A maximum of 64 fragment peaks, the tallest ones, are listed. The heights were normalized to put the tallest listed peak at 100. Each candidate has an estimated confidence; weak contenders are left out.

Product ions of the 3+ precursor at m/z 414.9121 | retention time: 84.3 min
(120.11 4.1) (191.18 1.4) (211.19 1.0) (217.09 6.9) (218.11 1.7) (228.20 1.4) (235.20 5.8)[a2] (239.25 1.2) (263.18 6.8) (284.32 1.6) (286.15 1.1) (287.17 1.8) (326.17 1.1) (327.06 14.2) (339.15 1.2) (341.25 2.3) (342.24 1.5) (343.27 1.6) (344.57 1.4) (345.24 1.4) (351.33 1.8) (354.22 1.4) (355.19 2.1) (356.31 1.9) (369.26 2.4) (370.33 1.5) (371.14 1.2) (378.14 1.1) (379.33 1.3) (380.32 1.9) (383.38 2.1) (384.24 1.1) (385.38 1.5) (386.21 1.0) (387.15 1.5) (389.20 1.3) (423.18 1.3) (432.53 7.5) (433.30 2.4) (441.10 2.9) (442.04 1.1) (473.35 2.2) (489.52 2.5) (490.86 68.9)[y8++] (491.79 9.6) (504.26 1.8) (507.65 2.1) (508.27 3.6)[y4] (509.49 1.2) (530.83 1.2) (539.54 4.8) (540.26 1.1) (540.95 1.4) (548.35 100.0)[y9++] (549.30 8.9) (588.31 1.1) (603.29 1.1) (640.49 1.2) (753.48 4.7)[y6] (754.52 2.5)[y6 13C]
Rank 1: FDVQLK[Label:2H(4)]DLEK[Label:2H(4)]
Est. probability: 99%
Modifications: a SILAC label on K6 and a SILAC label on K10 | Chemical formula: C56H83[2H]8N13O18 | Calculated mass: 1241.7107 Da | Explained intensity: 58% | Protein match: Small ribosomal subunit protein uS8 (RPS15A, P62244) | Neutral mass: 1241.714 Da | Residues whose order the peaks leave open: V3-Q4, L5-K6, D7-K10

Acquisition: Material from Homo sapiens was analysed. Proteolysis: trypsin. These are CID spectra acquired on LTQ Orbitrap Velos. Fragments were measured at unit resolution, so match them within 0.5 m/z.